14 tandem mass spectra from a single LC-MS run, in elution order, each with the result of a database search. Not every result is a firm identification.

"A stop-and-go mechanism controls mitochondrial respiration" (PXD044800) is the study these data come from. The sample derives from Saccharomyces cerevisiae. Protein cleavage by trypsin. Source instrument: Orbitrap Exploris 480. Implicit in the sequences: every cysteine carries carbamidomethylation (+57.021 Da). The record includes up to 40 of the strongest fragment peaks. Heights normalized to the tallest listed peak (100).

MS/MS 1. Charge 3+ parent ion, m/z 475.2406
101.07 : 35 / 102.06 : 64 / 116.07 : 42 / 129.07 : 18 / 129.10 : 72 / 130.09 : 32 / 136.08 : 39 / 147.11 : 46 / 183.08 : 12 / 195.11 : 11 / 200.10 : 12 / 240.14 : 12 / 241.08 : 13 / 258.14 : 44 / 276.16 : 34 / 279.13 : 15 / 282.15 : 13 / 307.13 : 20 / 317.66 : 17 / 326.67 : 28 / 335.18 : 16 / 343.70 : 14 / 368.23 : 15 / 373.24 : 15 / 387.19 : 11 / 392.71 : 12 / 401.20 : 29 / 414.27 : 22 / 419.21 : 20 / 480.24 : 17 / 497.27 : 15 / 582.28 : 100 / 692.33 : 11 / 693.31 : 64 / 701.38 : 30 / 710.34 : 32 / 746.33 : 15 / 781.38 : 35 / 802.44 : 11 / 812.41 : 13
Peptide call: KKEEQAQYE(me)EK (highly likely)
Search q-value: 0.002
Interpreted peaks:
101.07 : 35 [immonium Q] / 102.06 : 64 [immonium E] / 116.07 : 42 [none] / 129.07 : 18 [none] / 129.10 : 72 [b2^2] / 130.09 : 32 [y1-17] / 136.08 : 39 [immonium Y] / 147.11 : 46 [y1] / 183.08 : 12 [none] / 195.11 : 11 [none] / 200.10 : 12 [internal QA] / 240.14 : 12 [none] / 241.08 : 13 [none] / 258.14 : 44 [b4^2] / 276.16 : 34 [y2] / 279.13 : 15 [internal YE(me)-28] / 282.15 : 13 [none] / 307.13 : 20 [internal YE(me)] / 317.66 : 17 [none] / 326.67 : 28 [none] / 335.18 : 16 [none] / 343.70 : 14 [none] / 368.23 : 15 [b3-18] / 373.24 : 15 [none] / 387.19 : 11 [internal KEE] / 392.71 : 12 [none] / 401.20 : 29 [y3-18] / 414.27 : 22 [none] / 419.21 : 20 [y3] / 480.24 : 17 [none] / 497.27 : 15 [b4-18] / 582.28 : 100 [y4] / 692.33 : 11 [y5-18] / 693.31 : 64 [y5-17] / 701.38 : 30 [none] / 710.34 : 32 [y5] / 746.33 : 15 [none] / 781.38 : 35 [none] / 802.44 : 11 [none] / 812.41 : 13 [none]

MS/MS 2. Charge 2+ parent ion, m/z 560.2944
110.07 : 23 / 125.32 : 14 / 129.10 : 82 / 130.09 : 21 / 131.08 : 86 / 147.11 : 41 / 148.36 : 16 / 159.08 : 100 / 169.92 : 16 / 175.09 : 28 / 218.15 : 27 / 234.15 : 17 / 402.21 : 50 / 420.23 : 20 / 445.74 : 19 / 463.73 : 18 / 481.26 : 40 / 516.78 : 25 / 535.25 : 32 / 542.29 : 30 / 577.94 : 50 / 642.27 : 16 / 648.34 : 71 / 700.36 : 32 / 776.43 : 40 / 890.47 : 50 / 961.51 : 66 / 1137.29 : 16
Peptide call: SAANKLDW(ox)AK (more likely than not)
Interpreted peaks:
110.07 : 23 [none] / 125.32 : 14 [none] / 129.10 : 82 [y1-18] / 130.09 : 21 [y1-17] / 131.08 : 86 [a2] / 147.11 : 41 [y1] / 148.36 : 16 [none] / 159.08 : 100 [b2] / 169.92 : 16 [none] / 175.09 : 28 [none] / 218.15 : 27 [y2] / 234.15 : 17 [none] / 402.21 : 50 [y3-18] / 420.23 : 20 [y3] / 445.74 : 19 [y7^2] / 463.73 : 18 [none] / 481.26 : 40 [y8^2] / 516.78 : 25 [y9^2] / 535.25 : 32 [y4] / 542.29 : 30 [none] / 577.94 : 50 [none] / 642.27 : 16 [none] / 648.34 : 71 [y5] / 700.36 : 32 [b7] / 776.43 : 40 [y6] / 890.47 : 50 [y7] / 961.51 : 66 [y8] / 1137.29 : 16 [none]

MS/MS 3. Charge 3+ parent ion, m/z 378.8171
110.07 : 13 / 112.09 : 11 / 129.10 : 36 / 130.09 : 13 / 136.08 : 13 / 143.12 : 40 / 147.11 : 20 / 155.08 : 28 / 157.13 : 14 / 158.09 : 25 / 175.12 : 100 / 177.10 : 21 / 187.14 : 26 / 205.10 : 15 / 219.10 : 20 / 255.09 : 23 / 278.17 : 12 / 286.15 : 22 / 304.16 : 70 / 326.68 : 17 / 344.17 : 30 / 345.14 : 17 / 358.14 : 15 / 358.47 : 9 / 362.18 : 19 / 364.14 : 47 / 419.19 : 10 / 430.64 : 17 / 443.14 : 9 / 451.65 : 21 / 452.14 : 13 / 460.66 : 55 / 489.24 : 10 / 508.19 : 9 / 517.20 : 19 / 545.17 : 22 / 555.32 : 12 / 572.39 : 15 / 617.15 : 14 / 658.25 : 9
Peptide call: TLGQDYDER with a calcium ion in place of two protons (+37.947 Da) (unlocalised) (highly likely)
Interpreted peaks:
110.07 : 13 [none] / 112.09 : 11 [immonium R-17] / 129.10 : 36 [none] / 130.09 : 13 [none] / 136.08 : 13 [immonium Y] / 143.12 : 40 [none] / 147.11 : 20 [none] / 155.08 : 28 [none] / 157.13 : 14 [none] / 158.09 : 25 [y1-17] / 175.12 : 100 [y1] / 177.10 : 21 [none] / 187.14 : 26 [a2] / 205.10 : 15 [none] / 219.10 : 20 [none] / 255.09 : 23 [none] / 278.17 : 12 [none] / 286.15 : 22 [y2-18] / 304.16 : 70 [y2] / 326.68 : 17 [none] / 344.17 : 30 [none] / 345.14 : 17 [y8^3] / 358.14 : 15 [none] / 358.47 : 9 [none] / 362.18 : 19 [none] / 364.14 : 47 [none] / 419.19 : 10 [y3] / 430.64 : 17 [none] / 443.14 : 9 [none] / 451.65 : 21 [y7-18^2] / 452.14 : 13 [y7-17^2] / 460.66 : 55 [y7^2] / 489.24 : 10 [none] / 508.19 : 9 [y8-18^2] / 517.20 : 19 [y8^2] / 545.17 : 22 [none] / 555.32 : 12 [none] / 572.39 : 15 [none] / 617.15 : 14 [none] / 658.25 : 9 [none]

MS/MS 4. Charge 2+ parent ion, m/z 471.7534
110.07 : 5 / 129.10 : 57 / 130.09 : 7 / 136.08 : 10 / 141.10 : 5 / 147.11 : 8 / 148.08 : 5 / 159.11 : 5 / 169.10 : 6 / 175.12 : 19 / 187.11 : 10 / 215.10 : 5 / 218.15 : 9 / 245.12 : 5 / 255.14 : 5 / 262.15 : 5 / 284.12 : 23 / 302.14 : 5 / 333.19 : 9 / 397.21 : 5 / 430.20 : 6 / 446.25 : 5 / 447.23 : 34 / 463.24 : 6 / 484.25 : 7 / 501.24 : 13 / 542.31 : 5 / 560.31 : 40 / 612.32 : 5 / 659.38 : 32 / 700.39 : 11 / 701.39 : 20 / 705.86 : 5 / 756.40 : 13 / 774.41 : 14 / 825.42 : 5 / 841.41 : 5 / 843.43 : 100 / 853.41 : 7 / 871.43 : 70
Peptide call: VSD(-h2o)VLNASR (more likely than not); or VS(-h2o)DVLNASR (less likely)
The site of the modification is ambiguous.
Interpreted peaks (top candidate):
110.07 : 5 [none] / 129.10 : 57 [none] / 130.09 : 7 [none] / 136.08 : 10 [none] / 141.10 : 5 [none] / 147.11 : 8 [none] / 148.08 : 5 [none] / 159.11 : 5 [a2] / 169.10 : 6 [b2-18] / 175.12 : 19 [y1] / 187.11 : 10 [b2] / 215.10 : 5 [none] / 218.15 : 9 [none] / 245.12 : 5 [y2-17] / 255.14 : 5 [none] / 262.15 : 5 [y2] / 284.12 : 23 [b3] / 302.14 : 5 [none] / 333.19 : 9 [y3] / 397.21 : 5 [none] / 430.20 : 6 [y4-17] / 446.25 : 5 [none] / 447.23 : 34 [y4] / 463.24 : 6 [prec-17^2] / 484.25 : 7 [none] / 501.24 : 13 [none] / 542.31 : 5 [y5-18] / 560.31 : 40 [y5] / 612.32 : 5 [none] / 659.38 : 32 [y6] / 700.39 : 11 [none] / 701.39 : 20 [none] / 705.86 : 5 [none] / 756.40 : 13 [y7] / 774.41 : 14 [none] / 825.42 : 5 [y8-18] / 841.41 : 5 [none] / 843.43 : 100 [y8] / 853.41 : 7 [none] / 871.43 : 70 [none]

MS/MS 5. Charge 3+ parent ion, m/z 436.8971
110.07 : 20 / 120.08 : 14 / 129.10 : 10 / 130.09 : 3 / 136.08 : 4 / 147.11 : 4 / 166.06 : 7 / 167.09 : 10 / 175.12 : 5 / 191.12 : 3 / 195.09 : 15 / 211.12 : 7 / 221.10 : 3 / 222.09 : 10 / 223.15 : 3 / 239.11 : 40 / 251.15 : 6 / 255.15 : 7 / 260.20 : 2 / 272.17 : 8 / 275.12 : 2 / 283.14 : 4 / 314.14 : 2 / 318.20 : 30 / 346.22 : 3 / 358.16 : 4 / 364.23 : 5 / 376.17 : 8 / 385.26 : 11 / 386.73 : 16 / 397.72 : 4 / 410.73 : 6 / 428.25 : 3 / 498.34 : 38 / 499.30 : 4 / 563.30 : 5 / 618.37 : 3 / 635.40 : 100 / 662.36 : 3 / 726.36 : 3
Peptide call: AFKEN(deam)SNSGIIK (less likely); or AFKENSN(deam)SGIIK (less likely)
The site of the modification is ambiguous.
Interpreted peaks (top candidate):
110.07 : 20 [none] / 120.08 : 14 [immonium F] / 129.10 : 10 [y1-18] / 130.09 : 3 [y1-17] / 136.08 : 4 [none] / 147.11 : 4 [y1] / 166.06 : 7 [none] / 167.09 : 10 [none] / 175.12 : 5 [none] / 191.12 : 3 [a2] / 195.09 : 15 [none] / 211.12 : 7 [none] / 221.10 : 3 [none] / 222.09 : 10 [none] / 223.15 : 3 [none] / 239.11 : 40 [none] / 251.15 : 6 [none] / 255.15 : 7 [none] / 260.20 : 2 [y2] / 272.17 : 8 [none] / 275.12 : 2 [none] / 283.14 : 4 [none] / 314.14 : 2 [none] / 318.20 : 30 [none] / 346.22 : 3 [none] / 358.16 : 4 [none] / 364.23 : 5 [none] / 376.17 : 8 [none] / 385.26 : 11 [none] / 386.73 : 16 [none] / 397.72 : 4 [none] / 410.73 : 6 [none] / 428.25 : 3 [none] / 498.34 : 38 [none] / 499.30 : 4 [none] / 563.30 : 5 [none] / 618.37 : 3 [none] / 635.40 : 100 [none] / 662.36 : 3 [none] / 726.36 : 3 [none]

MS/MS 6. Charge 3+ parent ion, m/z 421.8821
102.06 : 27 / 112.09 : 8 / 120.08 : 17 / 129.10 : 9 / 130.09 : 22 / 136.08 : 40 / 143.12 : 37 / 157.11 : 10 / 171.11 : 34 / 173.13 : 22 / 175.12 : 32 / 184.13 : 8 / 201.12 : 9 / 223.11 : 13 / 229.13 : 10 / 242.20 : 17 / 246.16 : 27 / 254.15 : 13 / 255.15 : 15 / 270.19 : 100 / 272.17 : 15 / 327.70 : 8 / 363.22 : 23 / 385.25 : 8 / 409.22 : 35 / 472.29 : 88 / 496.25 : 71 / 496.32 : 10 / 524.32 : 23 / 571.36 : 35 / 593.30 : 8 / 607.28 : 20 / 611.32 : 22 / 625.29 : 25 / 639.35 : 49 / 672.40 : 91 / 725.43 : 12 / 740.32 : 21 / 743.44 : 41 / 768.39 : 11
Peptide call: no confident match

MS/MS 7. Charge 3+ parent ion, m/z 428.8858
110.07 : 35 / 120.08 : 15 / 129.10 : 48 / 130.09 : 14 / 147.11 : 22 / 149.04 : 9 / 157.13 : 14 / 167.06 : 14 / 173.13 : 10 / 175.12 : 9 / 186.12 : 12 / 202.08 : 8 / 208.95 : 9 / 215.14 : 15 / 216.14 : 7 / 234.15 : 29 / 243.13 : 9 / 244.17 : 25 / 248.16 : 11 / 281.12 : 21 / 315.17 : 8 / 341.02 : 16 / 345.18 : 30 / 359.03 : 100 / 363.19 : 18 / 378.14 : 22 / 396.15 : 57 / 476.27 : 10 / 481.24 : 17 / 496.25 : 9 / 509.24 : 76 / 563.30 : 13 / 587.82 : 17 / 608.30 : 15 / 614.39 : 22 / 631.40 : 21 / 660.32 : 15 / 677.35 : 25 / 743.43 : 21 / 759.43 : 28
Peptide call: HE(me)DLVNSIESK (highly likely)
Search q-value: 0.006
Interpreted peaks:
110.07 : 35 [immonium H] / 120.08 : 15 [none] / 129.10 : 48 [y1-18] / 130.09 : 14 [y1-17] / 147.11 : 22 [y1] / 149.04 : 9 [none] / 157.13 : 14 [none] / 167.06 : 14 [none] / 173.13 : 10 [none] / 175.12 : 9 [none] / 186.12 : 12 [none] / 202.08 : 8 [internal NS] / 208.95 : 9 [none] / 215.14 : 15 [internal IE-28] / 216.14 : 7 [y2-18] / 234.15 : 29 [y2] / 243.13 : 9 [internal IE] / 244.17 : 25 [none] / 248.16 : 11 [none] / 281.12 : 21 [b2] / 315.17 : 8 [internal NSI] / 341.02 : 16 [none] / 345.18 : 30 [y3-18] / 359.03 : 100 [none] / 363.19 : 18 [y3] / 378.14 : 22 [b3-18] / 396.15 : 57 [b3] / 476.27 : 10 [y4] / 481.24 : 17 [a4] / 496.25 : 9 [none] / 509.24 : 76 [b4] / 563.30 : 13 [y5] / 587.82 : 17 [none] / 608.30 : 15 [b5] / 614.39 : 22 [none] / 631.40 : 21 [none] / 660.32 : 15 [y6-17] / 677.35 : 25 [y6] / 743.43 : 21 [none] / 759.43 : 28 [none]

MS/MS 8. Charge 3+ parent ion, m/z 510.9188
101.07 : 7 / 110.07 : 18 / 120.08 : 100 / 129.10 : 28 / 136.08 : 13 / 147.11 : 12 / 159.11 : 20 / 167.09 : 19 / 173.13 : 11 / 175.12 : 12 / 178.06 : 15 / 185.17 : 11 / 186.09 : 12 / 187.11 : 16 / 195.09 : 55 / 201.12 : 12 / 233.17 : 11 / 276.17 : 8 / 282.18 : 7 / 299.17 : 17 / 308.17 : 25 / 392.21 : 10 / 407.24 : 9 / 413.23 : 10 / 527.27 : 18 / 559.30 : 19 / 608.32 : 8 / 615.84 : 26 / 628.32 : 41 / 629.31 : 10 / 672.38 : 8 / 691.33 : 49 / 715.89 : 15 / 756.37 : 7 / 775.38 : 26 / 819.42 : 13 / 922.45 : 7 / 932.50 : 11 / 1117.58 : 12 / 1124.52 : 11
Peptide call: GHLVSN(deam)FFTNHTR (highly likely)
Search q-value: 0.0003
Interpreted peaks:
101.07 : 7 [none] / 110.07 : 18 [immonium H] / 120.08 : 100 [immonium F] / 129.10 : 28 [none] / 136.08 : 13 [none] / 147.11 : 12 [none] / 159.11 : 20 [internal VS-28] / 167.09 : 19 [a2] / 173.13 : 11 [none] / 175.12 : 12 [y1] / 178.06 : 15 [none] / 185.17 : 11 [none] / 186.09 : 12 [none] / 187.11 : 16 [internal VS] / 195.09 : 55 [b2] / 201.12 : 12 [none] / 233.17 : 11 [none] / 276.17 : 8 [y2] / 282.18 : 7 [none] / 299.17 : 17 [none] / 308.17 : 25 [b3] / 392.21 : 10 [none] / 407.24 : 9 [b4] / 413.23 : 10 [y3] / 527.27 : 18 [y4] / 559.30 : 19 [none] / 608.32 : 8 [none] / 615.84 : 26 [none] / 628.32 : 41 [y5] / 629.31 : 10 [none] / 672.38 : 8 [none] / 691.33 : 49 [none] / 715.89 : 15 [none] / 756.37 : 7 [b7] / 775.38 : 26 [y6] / 819.42 : 13 [none] / 922.45 : 7 [y7] / 932.50 : 11 [none] / 1117.58 : 12 [none] / 1124.52 : 11 [y9]

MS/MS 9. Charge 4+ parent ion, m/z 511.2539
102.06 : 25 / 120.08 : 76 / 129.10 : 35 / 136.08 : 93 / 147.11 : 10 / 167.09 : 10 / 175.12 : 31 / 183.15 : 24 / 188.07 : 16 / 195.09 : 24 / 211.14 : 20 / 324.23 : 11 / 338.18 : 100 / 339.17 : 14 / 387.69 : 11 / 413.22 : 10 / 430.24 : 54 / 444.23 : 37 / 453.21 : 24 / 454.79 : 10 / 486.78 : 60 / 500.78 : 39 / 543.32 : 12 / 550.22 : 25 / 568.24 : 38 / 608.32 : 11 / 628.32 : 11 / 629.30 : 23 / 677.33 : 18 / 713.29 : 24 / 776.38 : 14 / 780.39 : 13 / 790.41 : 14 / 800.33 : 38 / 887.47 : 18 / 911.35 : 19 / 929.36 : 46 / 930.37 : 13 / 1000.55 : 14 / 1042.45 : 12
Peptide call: KGTM(ox)KDPIIIESYD(-h2o)DYR (more likely than not); or KGTM(ox)KDPIIIES(-h2o)YDDYR (less likely)
The site of the modification is ambiguous.
Interpreted peaks (top candidate):
102.06 : 25 [immonium E] / 120.08 : 76 [none] / 129.10 : 35 [none] / 136.08 : 93 [immonium Y] / 147.11 : 10 [none] / 167.09 : 10 [none] / 175.12 : 31 [y1] / 183.15 : 24 [internal PI-28] / 188.07 : 16 [none] / 195.09 : 24 [none] / 211.14 : 20 [internal PI] / 324.23 : 11 [internal PII] / 338.18 : 100 [y2] / 339.17 : 14 [b6^2] / 387.69 : 11 [b7^2] / 413.22 : 10 [none] / 430.24 : 54 [none] / 444.23 : 37 [b8^2] / 453.21 : 24 [y3] / 454.79 : 10 [none] / 486.78 : 60 [none] / 500.78 : 39 [b9^2] / 543.32 : 12 [none] / 550.22 : 25 [y4] / 568.24 : 38 [none] / 608.32 : 11 [none] / 628.32 : 11 [none] / 629.30 : 23 [none] / 677.33 : 18 [b6] / 713.29 : 24 [y5] / 776.38 : 14 [none] / 780.39 : 13 [none] / 790.41 : 14 [none] / 800.33 : 38 [y6] / 887.47 : 18 [b8] / 911.35 : 19 [y7-18] / 929.36 : 46 [y7] / 930.37 : 13 [none] / 1000.55 : 14 [b9] / 1042.45 : 12 [y8]

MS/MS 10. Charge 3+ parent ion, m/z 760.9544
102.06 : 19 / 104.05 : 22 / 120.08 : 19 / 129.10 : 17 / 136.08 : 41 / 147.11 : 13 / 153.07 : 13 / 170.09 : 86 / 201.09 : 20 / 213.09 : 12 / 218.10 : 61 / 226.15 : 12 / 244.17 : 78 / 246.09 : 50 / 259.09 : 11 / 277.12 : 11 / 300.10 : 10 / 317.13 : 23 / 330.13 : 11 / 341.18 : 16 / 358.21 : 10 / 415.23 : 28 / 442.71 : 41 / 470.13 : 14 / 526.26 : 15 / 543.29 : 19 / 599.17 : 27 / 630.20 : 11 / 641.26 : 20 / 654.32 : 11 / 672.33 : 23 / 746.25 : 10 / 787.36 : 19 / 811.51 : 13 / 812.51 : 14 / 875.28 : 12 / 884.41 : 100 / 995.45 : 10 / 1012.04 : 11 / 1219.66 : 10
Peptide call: unknown

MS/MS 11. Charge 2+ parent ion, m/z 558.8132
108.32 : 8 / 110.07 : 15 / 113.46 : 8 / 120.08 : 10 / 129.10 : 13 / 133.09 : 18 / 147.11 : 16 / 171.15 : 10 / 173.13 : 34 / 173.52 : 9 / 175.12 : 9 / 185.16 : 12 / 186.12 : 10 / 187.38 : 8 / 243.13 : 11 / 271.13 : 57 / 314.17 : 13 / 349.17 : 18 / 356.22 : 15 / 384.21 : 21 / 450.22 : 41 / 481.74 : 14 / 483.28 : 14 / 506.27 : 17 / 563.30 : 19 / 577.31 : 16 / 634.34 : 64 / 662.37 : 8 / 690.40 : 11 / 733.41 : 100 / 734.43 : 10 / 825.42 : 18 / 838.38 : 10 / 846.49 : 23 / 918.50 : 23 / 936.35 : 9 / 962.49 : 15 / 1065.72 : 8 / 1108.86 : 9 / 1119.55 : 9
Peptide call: (fo)-ELIVAITSDK (highly likely)
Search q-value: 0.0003
Interpreted peaks:
108.32 : 8 [none] / 110.07 : 15 [none] / 113.46 : 8 [none] / 120.08 : 10 [none] / 129.10 : 13 [y1-18] / 133.09 : 18 [none] / 147.11 : 16 [y1] / 171.15 : 10 [none] / 173.13 : 34 [none] / 173.52 : 9 [none] / 175.12 : 9 [none] / 185.16 : 12 [none] / 186.12 : 10 [none] / 187.38 : 8 [none] / 243.13 : 11 [a2] / 271.13 : 57 [b2] / 314.17 : 13 [none] / 349.17 : 18 [y3] / 356.22 : 15 [a3] / 384.21 : 21 [b3] / 450.22 : 41 [y4] / 481.74 : 14 [none] / 483.28 : 14 [b4] / 506.27 : 17 [none] / 563.30 : 19 [y5] / 577.31 : 16 [none] / 634.34 : 64 [y6] / 662.37 : 8 [none] / 690.40 : 11 [none] / 733.41 : 100 [y7] / 734.43 : 10 [none] / 825.42 : 18 [none] / 838.38 : 10 [none] / 846.49 : 23 [y8] / 918.50 : 23 [none] / 936.35 : 9 [none] / 962.49 : 15 [none] / 1065.72 : 8 [none] / 1108.86 : 9 [none] / 1119.55 : 9 [none]

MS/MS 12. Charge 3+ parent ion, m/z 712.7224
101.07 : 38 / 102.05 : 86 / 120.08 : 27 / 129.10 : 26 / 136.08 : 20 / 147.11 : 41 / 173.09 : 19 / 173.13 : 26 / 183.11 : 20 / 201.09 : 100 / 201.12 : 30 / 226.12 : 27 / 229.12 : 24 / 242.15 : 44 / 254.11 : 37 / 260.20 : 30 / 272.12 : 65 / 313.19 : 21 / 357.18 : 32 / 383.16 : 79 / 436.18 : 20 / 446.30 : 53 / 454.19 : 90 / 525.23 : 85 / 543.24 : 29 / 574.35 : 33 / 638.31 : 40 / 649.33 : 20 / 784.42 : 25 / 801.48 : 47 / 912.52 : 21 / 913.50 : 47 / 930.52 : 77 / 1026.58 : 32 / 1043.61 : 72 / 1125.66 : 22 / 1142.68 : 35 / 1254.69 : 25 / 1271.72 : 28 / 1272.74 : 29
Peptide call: EAAE(-h2o)AAIQVEVLENLQSVLK (less likely); or EAAEAAIQVE(-h2o)VLENLQSVLK (less likely)
The site of the modification is ambiguous.
Interpreted peaks (top candidate):
101.07 : 38 [immonium Q] / 102.05 : 86 [a1] / 120.08 : 27 [none] / 129.10 : 26 [y1-18] / 136.08 : 20 [none] / 147.11 : 41 [y1] / 173.09 : 19 [a2] / 173.13 : 26 [none] / 183.11 : 20 [none] / 201.09 : 100 [b2] / 201.12 : 30 [internal VE-28] / 226.12 : 27 [none] / 229.12 : 24 [internal VE] / 242.15 : 44 [internal IQ] / 254.11 : 37 [b3-18] / 260.20 : 30 [y2] / 272.12 : 65 [b3] / 313.19 : 21 [none] / 357.18 : 32 [internal QVE] / 383.16 : 79 [b4] / 436.18 : 20 [b5-18] / 446.30 : 53 [y4] / 454.19 : 90 [b5] / 525.23 : 85 [b6] / 543.24 : 29 [none] / 574.35 : 33 [y5] / 638.31 : 40 [b7] / 649.33 : 20 [none] / 784.42 : 25 [none] / 801.48 : 47 [y7] / 912.52 : 21 [y8-18] / 913.50 : 47 [y8-17] / 930.52 : 77 [y8] / 1026.58 : 32 [y9-17] / 1043.61 : 72 [y9] / 1125.66 : 22 [y10-17] / 1142.68 : 35 [y10] / 1254.69 : 25 [y11-17] / 1271.72 : 28 [y11] / 1272.74 : 29 [none]

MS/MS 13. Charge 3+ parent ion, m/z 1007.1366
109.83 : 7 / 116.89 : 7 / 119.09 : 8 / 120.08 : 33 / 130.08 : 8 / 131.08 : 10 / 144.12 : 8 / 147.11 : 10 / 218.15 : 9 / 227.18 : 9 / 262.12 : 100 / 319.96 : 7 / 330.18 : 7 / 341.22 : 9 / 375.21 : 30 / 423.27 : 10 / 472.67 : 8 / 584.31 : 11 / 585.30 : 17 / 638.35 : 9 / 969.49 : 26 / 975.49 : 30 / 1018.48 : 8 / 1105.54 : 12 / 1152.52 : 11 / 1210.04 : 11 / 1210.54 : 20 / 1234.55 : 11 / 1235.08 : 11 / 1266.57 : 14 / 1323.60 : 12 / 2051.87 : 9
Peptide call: FNILLDDVSITYM(ox)TFSPEFTNAVEAK and a calcium ion in place of two protons (+37.947 Da), position not fixed by the fragments (about even)
Interpreted peaks:
109.83 : 7 [none] / 116.89 : 7 [none] / 119.09 : 8 [none] / 120.08 : 33 [immonium F] / 130.08 : 8 [y1-17] / 131.08 : 10 [none] / 144.12 : 8 [none] / 147.11 : 10 [y1] / 218.15 : 9 [y2] / 227.18 : 9 [internal IL] / 262.12 : 100 [b2] / 319.96 : 7 [none] / 330.18 : 7 [none] / 341.22 : 9 [none] / 375.21 : 30 [b3] / 423.27 : 10 [none] / 472.67 : 8 [none] / 584.31 : 11 [none] / 585.30 : 17 [none] / 638.35 : 9 [none] / 969.49 : 26 [none] / 975.49 : 30 [none] / 1018.48 : 8 [none] / 1105.54 : 12 [y10] / 1152.52 : 11 [y20^2] / 1210.04 : 11 [y21^2] / 1210.54 : 20 [y21^2 13C] / 1234.55 : 11 [none] / 1235.08 : 11 [none] / 1266.57 : 14 [y22^2] / 1323.60 : 12 [none] / 2051.87 : 9 [none]

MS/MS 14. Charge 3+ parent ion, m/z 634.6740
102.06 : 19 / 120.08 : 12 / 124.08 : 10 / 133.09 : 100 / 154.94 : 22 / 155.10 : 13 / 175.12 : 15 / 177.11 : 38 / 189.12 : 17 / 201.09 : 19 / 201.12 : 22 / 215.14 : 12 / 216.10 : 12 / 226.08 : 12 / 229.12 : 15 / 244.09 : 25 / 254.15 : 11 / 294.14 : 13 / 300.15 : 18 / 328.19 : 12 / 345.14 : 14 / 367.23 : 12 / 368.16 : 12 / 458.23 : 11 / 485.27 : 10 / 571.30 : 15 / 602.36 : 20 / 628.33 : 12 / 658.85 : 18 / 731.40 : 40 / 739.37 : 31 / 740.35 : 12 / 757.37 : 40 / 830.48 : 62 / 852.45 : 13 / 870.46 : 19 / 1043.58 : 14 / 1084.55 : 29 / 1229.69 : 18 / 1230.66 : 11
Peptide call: Q(deam)AVITNELVDIITGASSLG (highly likely)
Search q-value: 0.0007
Interpreted peaks:
102.06 : 19 [a1] / 120.08 : 12 [none] / 124.08 : 10 [none] / 133.09 : 100 [none] / 154.94 : 22 [none] / 155.10 : 13 [none] / 175.12 : 15 [none] / 177.11 : 38 [none] / 189.12 : 17 [y2] / 201.09 : 19 [b2] / 201.12 : 22 [none] / 215.14 : 12 [none] / 216.10 : 12 [internal GAS] / 226.08 : 12 [none] / 229.12 : 15 [none] / 244.09 : 25 [none] / 254.15 : 11 [none] / 294.14 : 13 [none] / 300.15 : 18 [b3] / 328.19 : 12 [internal LVD] / 345.14 : 14 [internal TNE] / 367.23 : 12 [none] / 368.16 : 12 [none] / 458.23 : 11 [internal ITNE] / 485.27 : 10 [none] / 571.30 : 15 [none] / 602.36 : 20 [none] / 628.33 : 12 [b6] / 658.85 : 18 [none] / 731.40 : 40 [none] / 739.37 : 31 [b7-18] / 740.35 : 12 [b7-17] / 757.37 : 40 [b7] / 830.48 : 62 [none] / 852.45 : 13 [b8-18] / 870.46 : 19 [b8] / 1043.58 : 14 [none] / 1084.55 : 29 [b10] / 1229.69 : 18 [none] / 1230.66 : 11 [none]